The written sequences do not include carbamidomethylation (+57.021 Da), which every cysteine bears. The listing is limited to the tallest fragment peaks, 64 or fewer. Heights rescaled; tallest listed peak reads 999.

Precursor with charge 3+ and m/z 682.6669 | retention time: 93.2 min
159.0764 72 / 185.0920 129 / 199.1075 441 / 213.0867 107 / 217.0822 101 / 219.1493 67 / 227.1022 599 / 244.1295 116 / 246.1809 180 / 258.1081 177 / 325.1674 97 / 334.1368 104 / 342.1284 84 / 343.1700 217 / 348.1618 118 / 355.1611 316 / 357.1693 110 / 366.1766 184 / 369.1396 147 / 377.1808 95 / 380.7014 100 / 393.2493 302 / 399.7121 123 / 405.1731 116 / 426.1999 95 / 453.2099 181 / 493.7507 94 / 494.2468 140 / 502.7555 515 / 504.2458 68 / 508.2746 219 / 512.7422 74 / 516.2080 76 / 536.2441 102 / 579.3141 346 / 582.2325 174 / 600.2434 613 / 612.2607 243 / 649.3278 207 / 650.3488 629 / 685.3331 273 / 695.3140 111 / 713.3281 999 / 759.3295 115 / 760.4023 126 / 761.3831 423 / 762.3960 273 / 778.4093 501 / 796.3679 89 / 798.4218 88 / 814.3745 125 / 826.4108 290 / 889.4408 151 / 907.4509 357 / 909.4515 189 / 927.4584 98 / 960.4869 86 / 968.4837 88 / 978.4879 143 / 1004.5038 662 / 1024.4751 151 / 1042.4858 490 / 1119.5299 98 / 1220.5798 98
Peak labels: 713.3281 = b6; 1004.5038 = y9; 650.3488 = y6; 600.2434 = b5; 227.1022 = PE internal; 502.7555 = y9++; 778.4093 = y7; 1042.4858 = b9; 199.1075 = PE-CO internal; 761.3831 = y7-NH3; 907.4509 = y8; 579.3141 = y5; 355.1611 = PEQ internal; 393.2493 = y3; 826.4108 = b7; 685.3331 = a6; 612.2607 = PEQAAD internal; 508.2746 = y4; 649.3278 = b6-CH4SO; 366.1766 = b3; 453.2099 = b4; 246.1809 = y2; 258.1081 = EQ internal; 582.2325 = b5-H2O; 1024.4751 = b9-H2O; 889.4408 = y8-H2O; 978.4879 = b9-CH4SO; 494.2468 = y9-NH3++; 185.0920 = DP-CO internal; 760.4023 = y7-H2O; 405.1731 = AADF internal; 695.3140 = b6-H2O; 357.1693 = b6++; 213.0867 = DP internal; 334.1368 = ADF internal; 536.2441 = b5-CH4SO; 217.0822 = TD internal; 380.7014 = y7-H2O++; 927.4584 = b8; 1119.5299 = y10; 1220.5798 = y11; 426.1999 = PEQA internal; 493.7507 = y9-H2O++; 798.4218 = a7; 342.1284 = DPE internal; 512.7422 = b9-H2O++
What it could be:
#1 LDHSM(+15.99)LLTDPEQAADFVK: 99%
Precursor mass error: +0.6 ppm
Bonds covered: 14 of 17
Source protein: Fructose-1,6-bisphosphate aldolase (cbbA3, Q1LR37)

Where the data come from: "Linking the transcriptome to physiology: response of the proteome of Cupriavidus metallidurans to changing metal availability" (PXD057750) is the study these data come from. The sample was prepared from Cupriavidus metallidurans CH34. Enzyme: trypsin. MS instrument: Orbitrap Exploris 480 | fragmentation: HCD.